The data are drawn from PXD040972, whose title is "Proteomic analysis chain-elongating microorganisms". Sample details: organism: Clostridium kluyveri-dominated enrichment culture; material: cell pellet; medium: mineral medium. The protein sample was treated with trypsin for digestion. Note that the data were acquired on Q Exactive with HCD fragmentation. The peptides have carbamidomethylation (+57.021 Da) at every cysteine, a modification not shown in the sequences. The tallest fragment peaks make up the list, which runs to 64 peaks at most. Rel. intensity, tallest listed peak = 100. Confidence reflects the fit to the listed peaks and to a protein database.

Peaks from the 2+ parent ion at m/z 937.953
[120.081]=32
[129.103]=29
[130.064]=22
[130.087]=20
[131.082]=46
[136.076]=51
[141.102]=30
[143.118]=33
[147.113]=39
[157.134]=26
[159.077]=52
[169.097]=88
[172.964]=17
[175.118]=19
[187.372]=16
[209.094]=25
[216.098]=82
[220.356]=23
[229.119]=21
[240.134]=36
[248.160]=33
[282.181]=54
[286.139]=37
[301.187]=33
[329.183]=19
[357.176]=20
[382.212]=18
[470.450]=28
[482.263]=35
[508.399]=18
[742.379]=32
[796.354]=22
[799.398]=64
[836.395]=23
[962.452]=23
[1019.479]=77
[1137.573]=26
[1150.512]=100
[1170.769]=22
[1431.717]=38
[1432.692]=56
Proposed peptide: SAGLDPAIMGYGPYYATK
Confidence: 0.99
Molecular formula: C86H127N19O26S | Monoisotopic mass: 1873.8920 Da | Bonds covered: 12 of 17
Annotated peaks: y1-H2O+ at 129.103, y1-NH3+ at 130.087, a2+ at 131.082, imm. Y at 136.076, int PA-CO at 141.102, y1+ at 147.113, b2+ at 159.077, int PA at 169.097, b3+ at 216.098, int LD at 229.119, y2+ at 248.160, int PAI at 282.181, int GLD at 286.139, y3-H2O+ at 301.187, b4+ at 329.183, int AGLD at 357.176, y4+ at 482.263, y6+ at 742.379, y7+ at 799.398, y8+ at 962.452, y9+ at 1019.479, y10+ at 1150.512, y13+ at 1431.717